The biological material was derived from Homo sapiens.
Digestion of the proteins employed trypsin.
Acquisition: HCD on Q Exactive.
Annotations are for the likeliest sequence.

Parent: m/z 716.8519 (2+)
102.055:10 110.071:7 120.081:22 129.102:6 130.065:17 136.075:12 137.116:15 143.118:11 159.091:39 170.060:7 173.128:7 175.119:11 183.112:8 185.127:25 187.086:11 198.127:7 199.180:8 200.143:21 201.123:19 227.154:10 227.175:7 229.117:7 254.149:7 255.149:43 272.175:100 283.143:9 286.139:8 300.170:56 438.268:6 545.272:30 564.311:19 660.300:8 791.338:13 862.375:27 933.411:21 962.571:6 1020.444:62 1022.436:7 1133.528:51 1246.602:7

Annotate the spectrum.
159.091 (immonium W); 173.128 (int(IS-28)); 183.112 (int(IS-18)); 185.127 (y1); 199.180 (int(LI-28)); 201.123 (int(IS)); 227.175 (int(LI)); 272.175 (a2); 300.170 (b2); 545.272 (y4); 660.300 (y5); 791.338 (y6); 862.375 (y7); 933.411 (y8); 1020.444 (y9); 1133.528 (y10); 1246.602 (y11)

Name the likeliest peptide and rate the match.
WLISAAMDC[Carbamidomethyl]SIR[Label:13C(6)15N(4)]
Reliability: 0.99
Alternatives: -

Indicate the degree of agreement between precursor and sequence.
From the calculated m/z, 716.8512, an error of +1.0 ppm follows.